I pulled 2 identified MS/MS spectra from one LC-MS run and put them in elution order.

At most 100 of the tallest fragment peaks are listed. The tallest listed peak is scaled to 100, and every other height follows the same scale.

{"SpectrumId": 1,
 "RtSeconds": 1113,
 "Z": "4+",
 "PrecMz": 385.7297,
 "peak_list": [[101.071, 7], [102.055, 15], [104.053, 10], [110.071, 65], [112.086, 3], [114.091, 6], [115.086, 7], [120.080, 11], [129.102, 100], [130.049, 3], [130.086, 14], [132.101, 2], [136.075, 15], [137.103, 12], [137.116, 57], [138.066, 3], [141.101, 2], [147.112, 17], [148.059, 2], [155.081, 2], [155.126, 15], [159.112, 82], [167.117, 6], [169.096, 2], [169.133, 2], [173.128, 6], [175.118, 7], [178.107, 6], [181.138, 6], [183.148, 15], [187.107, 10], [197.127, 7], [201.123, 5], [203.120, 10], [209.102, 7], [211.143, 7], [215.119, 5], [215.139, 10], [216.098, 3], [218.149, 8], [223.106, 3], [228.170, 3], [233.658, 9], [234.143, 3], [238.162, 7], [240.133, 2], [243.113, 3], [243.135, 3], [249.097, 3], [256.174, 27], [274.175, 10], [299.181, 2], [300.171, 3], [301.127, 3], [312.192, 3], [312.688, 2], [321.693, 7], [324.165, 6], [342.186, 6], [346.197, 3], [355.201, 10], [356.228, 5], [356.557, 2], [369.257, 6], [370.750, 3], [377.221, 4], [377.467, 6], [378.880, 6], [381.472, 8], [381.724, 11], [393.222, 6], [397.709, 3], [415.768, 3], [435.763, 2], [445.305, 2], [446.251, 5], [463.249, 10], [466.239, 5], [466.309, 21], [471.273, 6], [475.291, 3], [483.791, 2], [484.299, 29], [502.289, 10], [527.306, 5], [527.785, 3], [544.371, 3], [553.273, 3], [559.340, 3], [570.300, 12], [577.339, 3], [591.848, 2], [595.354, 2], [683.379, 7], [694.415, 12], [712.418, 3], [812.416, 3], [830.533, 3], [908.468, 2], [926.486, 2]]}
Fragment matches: 101.071 immonium Q | 102.055 immonium E | 104.053 immonium M | 110.071 immonium H | 129.102 y1-H2O+ | 130.086 y1-NH3+ | 147.112 y1+ | 178.107 y3++ | 201.123 y2-NH3+ | 218.149 y2+ | 243.113 b2-NH3+ | 342.186 b3-NH3+ | 356.228 b6-NH3++ | 381.472 parent-NH3++++ | 381.724 parent-NH3++++ iso1 | 397.709 y7-H2O++ | 466.239 y4-NH3+ | 471.273 y12+++ | 527.306 y9++ | 553.273 y5-NH3+ | 570.300 y5+ | 683.379 y6+ | 812.416 y7+
Peptide call: KMVKKIEISQHAK, probability 99%

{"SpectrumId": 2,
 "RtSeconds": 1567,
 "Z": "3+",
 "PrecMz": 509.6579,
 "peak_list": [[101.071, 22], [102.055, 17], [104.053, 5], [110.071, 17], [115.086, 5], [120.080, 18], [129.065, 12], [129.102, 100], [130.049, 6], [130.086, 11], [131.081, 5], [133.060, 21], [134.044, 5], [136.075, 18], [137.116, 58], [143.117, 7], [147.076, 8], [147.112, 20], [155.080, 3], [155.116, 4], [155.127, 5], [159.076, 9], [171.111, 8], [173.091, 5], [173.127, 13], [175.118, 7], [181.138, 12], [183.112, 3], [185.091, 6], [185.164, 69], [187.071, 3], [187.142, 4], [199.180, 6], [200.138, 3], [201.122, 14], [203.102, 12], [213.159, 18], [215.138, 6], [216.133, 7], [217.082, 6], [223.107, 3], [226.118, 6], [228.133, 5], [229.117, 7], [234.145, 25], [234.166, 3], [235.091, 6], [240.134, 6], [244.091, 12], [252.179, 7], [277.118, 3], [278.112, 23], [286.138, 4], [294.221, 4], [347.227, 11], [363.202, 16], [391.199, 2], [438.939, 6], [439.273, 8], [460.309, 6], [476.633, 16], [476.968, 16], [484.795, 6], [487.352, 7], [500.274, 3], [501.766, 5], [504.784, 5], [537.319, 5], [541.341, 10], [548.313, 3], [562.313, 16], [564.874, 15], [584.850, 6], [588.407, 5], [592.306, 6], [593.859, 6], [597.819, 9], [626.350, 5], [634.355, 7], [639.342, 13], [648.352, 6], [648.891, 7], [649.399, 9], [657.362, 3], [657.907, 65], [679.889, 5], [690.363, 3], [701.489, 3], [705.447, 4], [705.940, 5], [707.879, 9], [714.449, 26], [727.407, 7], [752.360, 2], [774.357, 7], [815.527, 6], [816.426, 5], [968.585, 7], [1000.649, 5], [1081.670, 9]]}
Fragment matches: 102.055 immonium E | 129.102 y1-H2O+ | 130.086 y1-NH3+ | 147.112 y1+ | 185.164 a2+ | 213.159 b2+ | 216.133 y2-H2O+ | 234.145 y2+ | 347.227 y3+ | 438.939 y12+++ | 439.273 y12+++ iso1 | 460.309 y4+ | 476.633 y13+++ | 476.968 y13+++ iso1 | 564.874 y10++ | 588.407 y5+ | 649.399 y12-NH3++ | 657.907 y12++ | 701.489 y6+ | 705.447 y13-H2O++ | 705.940 y13-NH3++ | 714.449 y13++ | 815.527 y7+ | 1000.649 y9+
Peptide call: VLGEKGKNIKIISK, probability 99%

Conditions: The biological material was derived from Homo sapiens. Recorded for this sample: material: cell lysate; method: SILAC, Q Exactive; silac pair: MCF-10A vs MCF-7. Protein digestion was performed with trypsin. Precursors were fragmented using HCD.